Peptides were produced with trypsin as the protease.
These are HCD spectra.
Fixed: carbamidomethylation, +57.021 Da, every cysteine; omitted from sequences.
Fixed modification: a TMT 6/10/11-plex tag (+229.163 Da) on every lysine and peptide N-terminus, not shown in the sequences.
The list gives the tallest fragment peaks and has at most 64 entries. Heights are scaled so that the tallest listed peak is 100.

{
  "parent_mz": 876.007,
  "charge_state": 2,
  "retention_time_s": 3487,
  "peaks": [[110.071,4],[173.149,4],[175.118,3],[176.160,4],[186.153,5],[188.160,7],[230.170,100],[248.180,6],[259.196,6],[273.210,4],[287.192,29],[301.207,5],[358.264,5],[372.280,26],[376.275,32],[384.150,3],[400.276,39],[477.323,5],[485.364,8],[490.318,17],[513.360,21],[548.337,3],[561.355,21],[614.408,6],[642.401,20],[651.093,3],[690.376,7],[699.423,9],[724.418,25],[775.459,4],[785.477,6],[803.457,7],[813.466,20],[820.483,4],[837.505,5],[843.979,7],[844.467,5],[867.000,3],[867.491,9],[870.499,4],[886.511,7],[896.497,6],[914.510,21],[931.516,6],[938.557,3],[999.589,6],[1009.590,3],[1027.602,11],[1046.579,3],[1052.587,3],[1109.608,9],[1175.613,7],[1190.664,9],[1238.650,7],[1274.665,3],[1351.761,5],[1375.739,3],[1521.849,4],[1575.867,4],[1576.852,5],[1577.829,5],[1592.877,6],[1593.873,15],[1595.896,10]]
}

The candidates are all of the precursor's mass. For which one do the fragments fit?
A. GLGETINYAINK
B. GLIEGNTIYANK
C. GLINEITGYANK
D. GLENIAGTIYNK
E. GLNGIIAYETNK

Option B, GLIEGNTIYANK.

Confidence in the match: secure
Fragment matches: 230.170 is cleaved tag | 259.196 is a1 | 287.192 is b1 | 358.264 is y1-H2O | 372.280 is a2 | 376.275 is y1 | 400.276 is b2 | 485.364 is a3 | 490.318 is y2 | 513.360 is b3 | 561.355 is y3 | 614.408 is a4 | 642.401 is b4 | 699.423 is b5 | 724.418 is y4 | 785.477 is a6 | 813.466 is b6 | 820.483 is y5-NH3 | 837.505 is y5 | 867.000 is precursor-H2O(2+) | 867.491 is precursor-NH3(2+) | 896.497 is b7-H2O | 914.510 is b7 | 938.557 is y6 | 1009.590 is b8-H2O | 1027.602 is b8 | 1052.587 is y7 | 1109.608 is y8 | 1190.664 is b9 | 1238.650 is y9 | 1375.739 is b11